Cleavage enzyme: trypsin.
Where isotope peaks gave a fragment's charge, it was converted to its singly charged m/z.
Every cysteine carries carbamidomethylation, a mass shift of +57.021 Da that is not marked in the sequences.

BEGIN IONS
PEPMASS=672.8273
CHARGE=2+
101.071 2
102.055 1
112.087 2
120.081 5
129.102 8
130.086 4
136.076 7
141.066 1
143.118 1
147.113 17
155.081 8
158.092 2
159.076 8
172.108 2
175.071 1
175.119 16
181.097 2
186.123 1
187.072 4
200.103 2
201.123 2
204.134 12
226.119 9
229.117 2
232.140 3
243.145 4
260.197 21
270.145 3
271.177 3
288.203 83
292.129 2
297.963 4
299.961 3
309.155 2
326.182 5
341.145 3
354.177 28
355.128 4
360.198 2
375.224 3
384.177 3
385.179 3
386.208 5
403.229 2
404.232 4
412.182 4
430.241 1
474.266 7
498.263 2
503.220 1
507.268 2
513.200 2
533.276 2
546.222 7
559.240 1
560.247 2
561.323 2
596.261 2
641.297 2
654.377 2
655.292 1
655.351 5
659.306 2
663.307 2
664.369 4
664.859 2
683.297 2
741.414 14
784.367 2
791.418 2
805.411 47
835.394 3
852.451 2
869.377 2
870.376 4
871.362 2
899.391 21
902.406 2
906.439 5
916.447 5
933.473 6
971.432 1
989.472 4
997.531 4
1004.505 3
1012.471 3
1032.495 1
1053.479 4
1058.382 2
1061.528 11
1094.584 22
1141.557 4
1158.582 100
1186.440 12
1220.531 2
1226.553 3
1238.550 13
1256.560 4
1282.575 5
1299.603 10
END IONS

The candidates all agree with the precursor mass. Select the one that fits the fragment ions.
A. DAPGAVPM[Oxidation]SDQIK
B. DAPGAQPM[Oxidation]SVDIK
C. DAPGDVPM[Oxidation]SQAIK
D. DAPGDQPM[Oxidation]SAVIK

Answer: B, DAPGAQPM[Oxidation]SVDIK.

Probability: 99%
Marked peaks: 1158.582: y11, 805.411: y7, 354.177: internal-PGAQ, 1094.584: y11-CH4SO, 260.197: y2, 147.113: y1, 741.414: y7-CH4SO, 1061.528: y10, 226.119: internal-APG, 159.076: a2, 129.102: y1-H2O, 546.222: internal-PM[Oxidation]SVD, 933.473: y8, 916.447: y8-NH3, 1141.557: y11-NH3, 412.182: b5, 130.086: y1-NH3, 187.072: b2, 997.531: y10-CH4SO, 1004.505: y9, 375.224: y3, 341.145: b4, 561.323: y5, 871.362: b9, 101.071: imm(Q), 659.306: internal-PM[Oxidation]SVDI